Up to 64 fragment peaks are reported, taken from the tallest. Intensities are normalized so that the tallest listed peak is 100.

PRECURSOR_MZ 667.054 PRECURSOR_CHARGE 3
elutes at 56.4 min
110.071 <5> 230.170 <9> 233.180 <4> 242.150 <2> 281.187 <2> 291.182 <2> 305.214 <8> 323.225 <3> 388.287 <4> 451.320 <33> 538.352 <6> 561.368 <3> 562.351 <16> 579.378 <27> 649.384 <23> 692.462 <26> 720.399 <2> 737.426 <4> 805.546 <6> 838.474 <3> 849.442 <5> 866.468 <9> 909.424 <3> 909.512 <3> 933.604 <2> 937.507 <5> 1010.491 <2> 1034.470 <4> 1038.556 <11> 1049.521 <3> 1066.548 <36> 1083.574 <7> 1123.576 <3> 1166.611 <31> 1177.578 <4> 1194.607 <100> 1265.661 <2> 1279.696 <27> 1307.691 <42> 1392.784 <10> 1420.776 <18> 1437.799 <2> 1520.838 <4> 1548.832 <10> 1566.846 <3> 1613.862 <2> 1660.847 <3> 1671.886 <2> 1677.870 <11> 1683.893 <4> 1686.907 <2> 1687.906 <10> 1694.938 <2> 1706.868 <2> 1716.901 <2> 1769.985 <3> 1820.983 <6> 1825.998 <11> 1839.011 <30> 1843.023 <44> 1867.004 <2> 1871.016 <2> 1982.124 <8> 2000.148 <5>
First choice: (tmtpro)-RFEEAEQIIQK(tmtpro)
Conf.: 99%
Chemical formula: C77[13C]14H149N19[15N]4O26
Explained intensity: 66%
Bonds covered: 8 of 10
Protein match: Solute carrier family 22 member 4 (Slc22a4, Q9R141)
Precursor neutral mass: 1998.140 Da
Order taken from the database: R1-E3
Fragment assignments:
- y1, 451.320
- y2, 579.378
- y3, 692.462
- y4, 805.546
- y5, 933.604
- b3, 737.426
- b4, 866.468
- b5, 937.507
- b6, 1066.548
- b7, 1194.607
- b8, 1307.691
- b9, 1420.776
- b10, 1548.832
- y2-H2O, 561.368
- y2-NH3, 562.351
- y10-H2O, 1520.838
- b3-NH3, 720.399
- b4-NH3, 849.442
- b6-NH3, 1049.521
- b7-NH3, 1177.578
- a4, 838.474
- a5, 909.512
- a6, 1038.556
- a7, 1166.611
- a8, 1279.696
- a9, 1392.784
- QI internal, 242.150
- cleaved tag, 305.214

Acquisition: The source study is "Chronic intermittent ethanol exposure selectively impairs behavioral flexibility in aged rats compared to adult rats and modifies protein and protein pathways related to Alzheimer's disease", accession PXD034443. In terms of species, the sample is from Rattus norvegicus. The sample: material: hippocampus; time: young adult (8 weeks old at start); tmt mix: ethanol gavage and water gavage rats; fraction: 24. Enzyme: trypsin. Instrument = Q Exactive HF.